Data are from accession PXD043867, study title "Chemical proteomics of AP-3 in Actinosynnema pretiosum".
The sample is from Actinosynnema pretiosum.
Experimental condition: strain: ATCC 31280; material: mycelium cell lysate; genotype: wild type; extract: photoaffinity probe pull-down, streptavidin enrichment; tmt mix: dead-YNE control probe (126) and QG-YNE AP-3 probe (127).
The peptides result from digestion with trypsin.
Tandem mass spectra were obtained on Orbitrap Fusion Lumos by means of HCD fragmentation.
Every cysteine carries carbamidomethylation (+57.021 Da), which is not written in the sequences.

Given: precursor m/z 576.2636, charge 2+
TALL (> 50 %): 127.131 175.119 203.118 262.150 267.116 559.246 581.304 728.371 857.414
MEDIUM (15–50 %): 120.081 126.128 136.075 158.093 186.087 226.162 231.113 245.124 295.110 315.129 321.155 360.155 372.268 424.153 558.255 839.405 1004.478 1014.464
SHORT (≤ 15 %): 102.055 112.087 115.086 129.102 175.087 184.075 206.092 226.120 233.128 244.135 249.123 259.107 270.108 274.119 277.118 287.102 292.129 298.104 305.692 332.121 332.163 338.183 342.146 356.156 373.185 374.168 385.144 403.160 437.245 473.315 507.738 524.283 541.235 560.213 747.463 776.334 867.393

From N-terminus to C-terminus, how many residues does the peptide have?
9 residues.

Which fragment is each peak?
728.371 → y6
857.414 → y7
581.304 → y5
175.119 → y1
267.116 → a2
321.155 → y2-NH3
158.093 → y1-NH3
231.113 → b2-CH4SO
360.155 → b3-CH4SO
120.081 → F immonium
839.405 → y7-H2O
1004.478 → y8
295.110 → b2
424.153 → b3
136.075 → Y immonium
338.183 → y2
524.283 → y4
292.129 → internal FGS
102.055 → E immonium
274.119 → internal FGS-H2O
259.107 → internal FE-H2O
112.087 → R-NH3 immonium
277.118 → internal FE
249.123 → internal FE-CO

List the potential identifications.
M[Oxidation]FEFGSVYR
Match confidence: confident

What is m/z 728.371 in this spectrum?
The peak at m/z 728.371 comes from y6, that is, the last 6 residues (FGSVYR), charge 1+.

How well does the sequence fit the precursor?
The calculated m/z is 576.2631, so the error is +0.8 ppm.

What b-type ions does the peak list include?
b2 and b3.

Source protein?
Threonine--tRNA ligase (thrS, A0AA45R7E9), residues 376 to 384.